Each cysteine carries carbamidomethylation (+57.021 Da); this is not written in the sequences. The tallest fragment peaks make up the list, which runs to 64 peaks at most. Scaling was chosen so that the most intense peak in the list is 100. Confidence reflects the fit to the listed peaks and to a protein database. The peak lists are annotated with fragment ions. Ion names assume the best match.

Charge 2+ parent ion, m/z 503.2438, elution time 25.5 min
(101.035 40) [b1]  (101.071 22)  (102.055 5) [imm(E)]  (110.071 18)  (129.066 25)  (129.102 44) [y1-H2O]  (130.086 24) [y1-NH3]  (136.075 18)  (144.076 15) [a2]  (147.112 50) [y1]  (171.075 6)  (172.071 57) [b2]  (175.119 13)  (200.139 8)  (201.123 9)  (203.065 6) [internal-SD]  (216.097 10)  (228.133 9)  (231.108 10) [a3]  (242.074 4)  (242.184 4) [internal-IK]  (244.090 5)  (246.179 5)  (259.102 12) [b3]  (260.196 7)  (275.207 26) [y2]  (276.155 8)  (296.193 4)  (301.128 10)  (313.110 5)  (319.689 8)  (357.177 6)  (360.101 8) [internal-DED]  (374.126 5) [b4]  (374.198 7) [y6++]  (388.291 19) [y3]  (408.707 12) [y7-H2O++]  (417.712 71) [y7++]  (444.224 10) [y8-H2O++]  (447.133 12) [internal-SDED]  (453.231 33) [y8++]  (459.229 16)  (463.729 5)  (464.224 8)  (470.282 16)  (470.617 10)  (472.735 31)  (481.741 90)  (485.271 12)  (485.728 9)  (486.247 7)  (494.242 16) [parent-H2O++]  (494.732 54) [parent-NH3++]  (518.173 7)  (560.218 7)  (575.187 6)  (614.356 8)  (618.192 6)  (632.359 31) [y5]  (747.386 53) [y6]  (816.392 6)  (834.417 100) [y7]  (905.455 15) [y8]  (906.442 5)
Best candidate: [Carbamyl]-GASDEDIKK, probability 70%; or [Carbamyl]-GASDEDLKK, probability 30%
Measured neutral mass: 1004.473 Da

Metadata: This one is from Homo sapiens. Conditions of this sample: material: cell line; strain: 59M. Proteolysis: trypsin. The technique used to fragment the peptides was HCD.